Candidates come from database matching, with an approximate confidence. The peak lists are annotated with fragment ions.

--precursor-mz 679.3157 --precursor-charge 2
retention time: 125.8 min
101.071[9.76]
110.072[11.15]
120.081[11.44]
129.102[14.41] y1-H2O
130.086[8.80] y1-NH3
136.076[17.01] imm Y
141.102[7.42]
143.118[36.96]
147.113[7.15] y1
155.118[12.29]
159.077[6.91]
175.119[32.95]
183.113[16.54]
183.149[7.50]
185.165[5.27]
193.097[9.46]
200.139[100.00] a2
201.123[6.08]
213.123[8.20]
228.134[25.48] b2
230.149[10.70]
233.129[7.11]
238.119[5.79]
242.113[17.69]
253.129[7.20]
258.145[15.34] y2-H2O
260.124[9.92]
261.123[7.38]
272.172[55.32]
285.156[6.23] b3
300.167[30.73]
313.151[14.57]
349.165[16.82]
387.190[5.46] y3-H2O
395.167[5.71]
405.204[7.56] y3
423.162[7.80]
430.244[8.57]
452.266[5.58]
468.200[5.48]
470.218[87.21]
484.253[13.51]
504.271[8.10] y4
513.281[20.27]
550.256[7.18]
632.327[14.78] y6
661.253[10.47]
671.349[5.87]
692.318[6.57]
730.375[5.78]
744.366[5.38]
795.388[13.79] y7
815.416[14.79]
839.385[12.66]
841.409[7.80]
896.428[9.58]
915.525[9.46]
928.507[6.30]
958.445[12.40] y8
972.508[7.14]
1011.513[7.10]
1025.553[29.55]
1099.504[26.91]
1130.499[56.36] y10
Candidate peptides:
1. NIGDYYGAVEEK: 0.99
PTMs: none | Calculated mass: 1356.6198 Da | Precursor mass error: -2.1 ppm | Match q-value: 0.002 | Observed mass: 1356.617 Da | Order taken from the database: N1-I2, G7-A8

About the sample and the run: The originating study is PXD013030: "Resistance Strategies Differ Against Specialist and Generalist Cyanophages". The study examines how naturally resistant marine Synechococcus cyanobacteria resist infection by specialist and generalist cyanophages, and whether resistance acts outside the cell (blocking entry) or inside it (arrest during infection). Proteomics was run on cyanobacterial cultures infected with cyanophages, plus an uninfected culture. Proteins were subjected to digestion with trypsin. Spectra were recorded on Q Exactive using HCD fragmentation.